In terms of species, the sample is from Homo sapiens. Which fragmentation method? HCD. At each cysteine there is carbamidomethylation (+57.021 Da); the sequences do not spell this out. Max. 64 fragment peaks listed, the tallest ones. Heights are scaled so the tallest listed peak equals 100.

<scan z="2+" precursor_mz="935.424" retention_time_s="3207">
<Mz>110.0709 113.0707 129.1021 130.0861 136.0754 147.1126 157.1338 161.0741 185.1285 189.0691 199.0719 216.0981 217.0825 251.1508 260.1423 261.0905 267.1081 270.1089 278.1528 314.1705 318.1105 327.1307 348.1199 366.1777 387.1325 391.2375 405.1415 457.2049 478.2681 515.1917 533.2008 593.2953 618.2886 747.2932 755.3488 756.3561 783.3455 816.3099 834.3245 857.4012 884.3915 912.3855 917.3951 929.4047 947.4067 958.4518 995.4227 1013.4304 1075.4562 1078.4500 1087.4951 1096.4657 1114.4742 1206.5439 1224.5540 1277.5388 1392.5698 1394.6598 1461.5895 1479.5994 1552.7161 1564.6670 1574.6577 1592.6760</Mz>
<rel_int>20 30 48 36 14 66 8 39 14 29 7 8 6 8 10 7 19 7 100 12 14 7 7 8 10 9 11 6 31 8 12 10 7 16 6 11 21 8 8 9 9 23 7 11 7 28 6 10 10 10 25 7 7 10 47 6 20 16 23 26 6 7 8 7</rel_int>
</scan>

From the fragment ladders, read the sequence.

The precursor's neutral mass is 1868.833 Da, given m/z 935.424 and charge 2+.

y ions: C-terminus first, starting mass water plus a proton (19.018):
y1 147.1126: +128.0948 = K
y2 278.1528: +131.0402 = M
y3 391.2375: +113.0847 = L/I
y4 478.2681: +87.0306 = S
y5 593.2953: +115.0272 = a gap consistent with D
y6 756.3561: +163.0608 = Y
y7 857.4012: +101.0451 = T
y8 958.4518: +101.0506 = T
y9 1087.4951: +129.0433 = E
y10 1224.5540: +137.0589 = H
y12 1394.6598: +170.1058 = perhaps A + V, or G + L/I (order unknown)
y14 1552.7161: +158.0563 = perhaps A + S, or G + T (order unknown)
From the last y ion to the whole peptide (MH+): 317.12 = perhaps M + W (order unknown)

Reading from the N-terminal end, the b series starts at a proton (1.007):
b2 189.0691: +188.0618 = perhaps G + M, or S + T (order unknown)
b3 318.1105: +129.0414 = E
b4 405.1415: +87.0310 = S
b? 533.2008: +128.0593 = perhaps Q, or A + G (order unknown)
b? 783.3455: +250.1447 = perhaps H + L/I (order unknown)
b? 912.3855: +129.0400 = E
b? 1013.4304: +101.0449 = T
b? 1114.4742: +101.0438 = T
b? 1277.5388: +163.0646 = Y
b? 1392.5698: +115.0310 = a gap consistent with D
b? 1479.5994: +87.0296 = S
b? 1592.6760: +113.0766 = L/I
From the end of the b ladder to the whole peptide (MH+, less water): 259.15 = perhaps K + M (order unknown)

b 405.1415 plus y 1394.6598 differs from the neutral mass plus two protons by 71.05 = A
b 533.2008 plus y 1394.6598 differs from the neutral mass plus two protons by 57.01 = G
b 533.2008 plus y 1224.5540 differs from the neutral mass plus two protons by 113.09 = L/I

Together the steps give [gap 188.0618]ESAGLHETTY[gap 115.0310]SLMK, with each open stretch written as its mass. L = Leu or Ile.

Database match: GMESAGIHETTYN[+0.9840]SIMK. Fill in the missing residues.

GM weighs 188.062, for the gap of 188.0618.
N[+0.9840] weighs 115.027, for the gap of 115.0310.
Its calculated mass is 1868.828 Da, and the precursor gives 1868.833.

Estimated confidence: 0.99
Peak identities: 147.11 [y1], 278.15 [y2], 391.24 [y3], 478.27 [y4], 593.30 [y5], 756.36 [y6], 857.40 [y7], 958.45 [y8], 1087.50 [y9], 1224.55 [y10], 1394.66 [y12], 1552.72 [y14], 189.07 [b2], 318.11 [b3], 405.14 [b4], 533.20 [b6], 783.35 [b8], 912.39 [b9], 1013.43 [b10], 1114.47 [b11], 1277.54 [b12], 1392.57 [b13], 1479.60 [b14], 1592.68 [b15], 129.10 [y1-H2O], 130.09 [y1-NH3], 260.14 [y2-H2O], 1206.54 [y10-H2O], 387.13 [b4-H2O], 515.19 [b6-H2O], 995.42 [b10-H2O], 1096.47 [b11-H2O], 1461.59 [b14-H2O], 161.07 [a2], 755.35 [a8], 884.39 [a9], 199.07 [int ES-H2O], 216.10 [int SAG], 217.08 [int ES], 251.15 [int IH], 261.09 [int ME], 267.11 [int HE], 348.12 [int MES], 110.07 [imm H], 136.08 [imm Y]